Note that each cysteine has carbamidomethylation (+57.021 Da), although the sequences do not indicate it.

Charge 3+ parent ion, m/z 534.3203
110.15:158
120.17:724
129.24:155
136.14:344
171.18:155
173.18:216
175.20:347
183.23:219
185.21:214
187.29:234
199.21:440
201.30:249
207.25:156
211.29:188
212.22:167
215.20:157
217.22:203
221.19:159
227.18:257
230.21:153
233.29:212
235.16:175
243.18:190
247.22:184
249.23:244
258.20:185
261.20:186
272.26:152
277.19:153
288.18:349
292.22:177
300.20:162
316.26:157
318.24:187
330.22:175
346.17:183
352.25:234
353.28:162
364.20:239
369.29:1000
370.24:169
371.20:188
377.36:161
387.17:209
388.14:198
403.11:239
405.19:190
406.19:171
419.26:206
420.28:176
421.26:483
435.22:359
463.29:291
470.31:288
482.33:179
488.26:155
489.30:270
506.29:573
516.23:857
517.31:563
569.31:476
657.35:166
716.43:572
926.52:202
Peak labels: 175.20 -> y1; 272.26 -> y2; 369.29 -> y3; 482.33 -> y4; 569.31 -> y5; 716.43 -> y6; 926.52 -> y8; 227.18 -> b2; 352.25 -> y3-NH3; 199.21 -> a2; 346.17 -> a3; 120.17 -> immonium F; 370.24 -> y3 iso1
Top candidate: IIFTVTPIFSIPPR (confidence 0.99)
PTMs: none; Calculated mass: 1599.9389 Da; Precursor error: +0.1 ppm; Backbone bonds with an ion: 8 of 13; Precursor neutral mass: 1599.939 Da; Stretches of unproven order: F3-T6, P7-I8

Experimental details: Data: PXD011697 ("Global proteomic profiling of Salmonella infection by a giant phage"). The proteins were cleaved with trypsin. Data acquired on Orbitrap Fusion Lumos. The fragment scans are low resolution (about ±0.5 m/z).